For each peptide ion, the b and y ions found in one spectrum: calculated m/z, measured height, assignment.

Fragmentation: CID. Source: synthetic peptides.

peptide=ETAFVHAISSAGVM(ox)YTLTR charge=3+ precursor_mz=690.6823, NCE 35
ion at 245.653, 2 [y4++]
ion at 276.167, 26 [y2]
ion at 302.135, 3 [b3]
ion at 327.184, 2 [y5++]
ion at 378.687, 3 [b7++]
ion at 389.251, 44 [y3]
ion at 400.702, 20 [y6++]
ion at 435.229, 2 [b8++]
ion at 449.203, 2 [b4]
ion at 450.236, 19 [y7++]
ion at 478.747, 31 [y8++]
ion at 490.298, 31 [y4]
ion at 514.266, 25 [y9++]
ion at 522.261, 3 [b10++]
ion at 548.271, 3 [b5]
ion at 557.780, 24 [y10++]
ion at 586.291, 24 [b12++]
ion at 601.298, 33 [y11++]
ion at 635.825, 25 [b13++]
ion at 653.362, 100 [y5]
ion at 657.840, 9 [y12++]
ion at 685.330, 2 [b6]
ion at 709.343, 25 [b14++]
ion at 756.367, 2 [b7]
ion at 761.888, 6 [y14++]
ion at 790.874, 19 [b15++]
ion at 800.397, 91 [y6]
ion at 811.422, 9 [y15++]
ion at 841.398, 31 [b16++]
ion at 869.452, 18 [b8]
ion at 884.956, 9 [y16++]
ion at 897.940, 19 [b17++]
ion at 899.466, 17 [y7]
ion at 920.475, 19 [y17++]
ion at 948.464, 24 [b18++]
ion at 956.487, 55 [y8]
ion at 970.999, 7 [y18++]
ion at 1027.524, 12 [y9]
ion at 1043.516, 3 [b10]
ion at 1114.556, 16 [y10]
ion at 1171.574, 9 [b12]
ion at 1201.588, 2 [y11]
ion at 1270.643, 7 [b13]

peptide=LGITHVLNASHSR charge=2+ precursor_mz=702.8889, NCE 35
ion at 262.151, 4 [y2]
ion at 367.732, 2 [b7++]
ion at 385.245, 2 [b4]
ion at 399.210, 5 [y3]
ion at 486.242, 14 [y4]
ion at 510.770, 24 [y9++]
ion at 522.303, 14 [b5]
ion at 557.279, 14 [y5]
ion at 561.294, 31 [y10++]
ion at 617.836, 8 [y11++]
ion at 621.372, 40 [b6]
ion at 646.347, 11 [y12++]
ion at 671.322, 40 [y6]
ion at 734.456, 12 [b7]
ion at 784.406, 100 [y7]
ion at 848.499, 7 [b8]
ion at 883.474, 57 [y8]
ion at 919.536, 9 [b9]
ion at 1006.568, 4 [b10]
ion at 1020.533, 26 [y9]
ion at 1121.581, 8 [y10]
ion at 1143.627, 4 [b11]
ion at 1230.659, 3 [b12]

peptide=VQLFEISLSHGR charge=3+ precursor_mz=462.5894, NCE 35
ion at 228.134, 8 [b2]
ion at 228.619, 7 [y4++]
ion at 328.677, 1 [y6++]
ion at 341.218, 1 [b3]
ion at 369.199, 1 [y3]
ion at 385.219, 4 [y7++]
ion at 449.741, 3 [y8++]
ion at 456.231, 4 [y4]
ion at 523.275, 14 [y9++]
ion at 579.817, 100 [y10++]
ion at 643.846, 12 [y11++]
ion at 656.347, 1 [y6]